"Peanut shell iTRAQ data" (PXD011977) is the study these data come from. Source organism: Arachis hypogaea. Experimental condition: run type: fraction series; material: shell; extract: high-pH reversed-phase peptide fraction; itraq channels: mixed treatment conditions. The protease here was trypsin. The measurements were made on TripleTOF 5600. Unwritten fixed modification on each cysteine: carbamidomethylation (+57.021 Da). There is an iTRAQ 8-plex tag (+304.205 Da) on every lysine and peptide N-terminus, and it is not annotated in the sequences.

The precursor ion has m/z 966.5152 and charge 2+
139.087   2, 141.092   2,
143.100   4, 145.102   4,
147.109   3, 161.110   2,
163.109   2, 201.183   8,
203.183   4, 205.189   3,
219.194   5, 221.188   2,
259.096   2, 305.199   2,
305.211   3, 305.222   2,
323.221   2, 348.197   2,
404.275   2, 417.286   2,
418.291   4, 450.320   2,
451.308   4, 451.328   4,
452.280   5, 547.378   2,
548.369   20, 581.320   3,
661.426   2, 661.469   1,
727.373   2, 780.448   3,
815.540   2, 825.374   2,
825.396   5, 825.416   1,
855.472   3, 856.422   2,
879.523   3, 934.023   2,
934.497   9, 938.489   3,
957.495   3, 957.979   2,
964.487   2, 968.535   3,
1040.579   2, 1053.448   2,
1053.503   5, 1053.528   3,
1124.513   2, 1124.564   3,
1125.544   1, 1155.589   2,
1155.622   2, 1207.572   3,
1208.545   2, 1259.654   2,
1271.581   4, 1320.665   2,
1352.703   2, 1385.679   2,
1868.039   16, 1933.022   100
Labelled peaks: 548.369 y2 +PK, 879.523 y5 +AM[Oxidation]L, 452.280 b1 +F, 581.320 b2 +E, 825.396 b4 +ED, 938.489 b5 +L, 1053.503 b6 +D, 1271.581 b8 +AM[Oxidation], 1207.572 b8-CH4SO, 1320.665 b9-CH4SO, 957.495 prec-H2O^2, 305.211 whole tag
Best hit: FEEDLDAM[Oxidation]LPK, 0.99
Theoretical neutral mass: 1931.0171 Da
Precursor error: -0.7 ppm
Share of listed intensity explained: 20%
Bond coverage: 7 of 10
Measured neutral mass: 1931.016 Da
Order taken from the database: E3-D4, A7-M8, P10-K11